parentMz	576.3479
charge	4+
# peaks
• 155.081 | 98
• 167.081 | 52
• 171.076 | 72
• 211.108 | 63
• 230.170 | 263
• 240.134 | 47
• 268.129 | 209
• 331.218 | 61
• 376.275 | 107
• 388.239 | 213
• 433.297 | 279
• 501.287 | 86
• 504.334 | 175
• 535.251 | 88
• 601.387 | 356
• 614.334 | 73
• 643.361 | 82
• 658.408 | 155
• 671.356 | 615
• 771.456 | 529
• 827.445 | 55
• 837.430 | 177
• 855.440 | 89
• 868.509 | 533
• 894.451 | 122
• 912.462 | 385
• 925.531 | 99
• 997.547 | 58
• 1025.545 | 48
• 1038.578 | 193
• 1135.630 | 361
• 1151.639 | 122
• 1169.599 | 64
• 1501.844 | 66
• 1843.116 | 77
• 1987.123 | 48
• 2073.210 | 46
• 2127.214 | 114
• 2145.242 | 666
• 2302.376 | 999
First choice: [TMT6plex]-TEEREQIK[TMT6plex]LLNNK[TMT6plex]
Reliability: probable
PTMs: a TMT 6/10/11-plex tag on the N-terminus, a TMT 6/10/11-plex tag on K8 and a TMT 6/10/11-plex tag on K13; Formula: C92[13C]12H179N24[15N]3O30; Theoretical neutral mass: 2301.3625 Da; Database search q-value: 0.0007; Protein's organism: Homo sapiens; Measured neutral mass: 2301.362 Da; Order taken from the database: E3-N12
Fragment matches: 2302.376 [prec], 230.170 [cleaved tag], 376.275 [y1], 1843.116 [y11], 331.218 [b1]

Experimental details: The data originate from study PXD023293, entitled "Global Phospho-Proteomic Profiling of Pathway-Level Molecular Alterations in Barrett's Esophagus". Species of origin: Homo sapiens. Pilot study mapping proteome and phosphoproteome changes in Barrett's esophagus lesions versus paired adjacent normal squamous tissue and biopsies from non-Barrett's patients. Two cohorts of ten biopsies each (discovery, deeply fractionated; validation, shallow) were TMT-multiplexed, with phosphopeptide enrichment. Conditions of this sample: material: esophageal biopsy; multiplexed: Barrett's esophagus, paired adjacent normal and non-Barrett's control biopsies. Digested with trypsin. Mass spectrometer used: Q Exactive HF-X. Fragment m/z values are singly charged equivalents where a charge could be assigned, and as recorded otherwise.